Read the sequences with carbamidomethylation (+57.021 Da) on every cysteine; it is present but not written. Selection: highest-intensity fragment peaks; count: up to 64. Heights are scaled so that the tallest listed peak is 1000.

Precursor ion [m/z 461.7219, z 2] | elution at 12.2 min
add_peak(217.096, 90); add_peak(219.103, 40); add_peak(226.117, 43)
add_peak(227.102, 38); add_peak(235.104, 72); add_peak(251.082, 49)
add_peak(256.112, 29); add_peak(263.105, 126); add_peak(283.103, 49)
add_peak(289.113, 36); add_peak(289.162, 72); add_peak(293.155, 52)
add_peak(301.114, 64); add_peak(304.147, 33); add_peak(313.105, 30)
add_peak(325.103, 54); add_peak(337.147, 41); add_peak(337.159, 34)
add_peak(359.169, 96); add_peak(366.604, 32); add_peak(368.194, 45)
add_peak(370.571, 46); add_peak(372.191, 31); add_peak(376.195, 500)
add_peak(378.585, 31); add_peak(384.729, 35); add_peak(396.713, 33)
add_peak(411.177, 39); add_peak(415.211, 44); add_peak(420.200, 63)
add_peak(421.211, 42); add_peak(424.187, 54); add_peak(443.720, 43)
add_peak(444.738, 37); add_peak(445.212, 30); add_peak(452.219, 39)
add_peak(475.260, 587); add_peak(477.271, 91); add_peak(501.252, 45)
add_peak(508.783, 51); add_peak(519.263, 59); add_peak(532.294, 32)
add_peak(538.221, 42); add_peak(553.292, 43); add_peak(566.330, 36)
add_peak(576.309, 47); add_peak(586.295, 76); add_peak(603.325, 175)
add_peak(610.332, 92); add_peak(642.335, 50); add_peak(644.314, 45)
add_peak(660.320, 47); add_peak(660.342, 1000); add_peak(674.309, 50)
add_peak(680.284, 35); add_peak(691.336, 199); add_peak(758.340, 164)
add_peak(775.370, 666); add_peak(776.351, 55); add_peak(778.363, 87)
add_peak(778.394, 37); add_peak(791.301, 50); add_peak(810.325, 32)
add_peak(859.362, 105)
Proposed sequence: FDGQVSGGR [very strong]
Modifications: none; Elemental formula: C38H59N13O14; Theoretical neutral mass: 921.4304 Da; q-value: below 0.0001; Precursor neutral mass: 921.429 Da; Order not fixed by the main ion series: G7-R9
Matched peaks:
| m/z | ion |
|---|---|
| 660.34 | y7 |
| 775.37 | y8 |
| 475.26 | y5 |
| 376.20 | y4 |
| 603.33 | y6 |
| 758.34 | y8-NH3 |
| 263.11 | b2 |
| 359.17 | y4-NH3 |
| 586.30 | y6-NH3 |
| 235.10 | a2 |
| 289.16 | y3 |
| 301.11 | int(DGQ) |
| 293.16 | y6-H2O²⁺ |
| 642.34 | y7-H2O |
| 372.19 | int(GQVS) |

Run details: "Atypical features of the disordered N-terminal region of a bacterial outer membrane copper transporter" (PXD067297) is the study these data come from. Sample source (organism): Caulobacter vibrioides NA1000. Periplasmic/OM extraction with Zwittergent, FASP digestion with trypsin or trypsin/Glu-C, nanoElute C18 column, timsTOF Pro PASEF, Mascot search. Conditions of this sample: strain: NA1000; medium: PYE. Protein digestion was performed with trypsin. The instrument used was timsTOF Pro.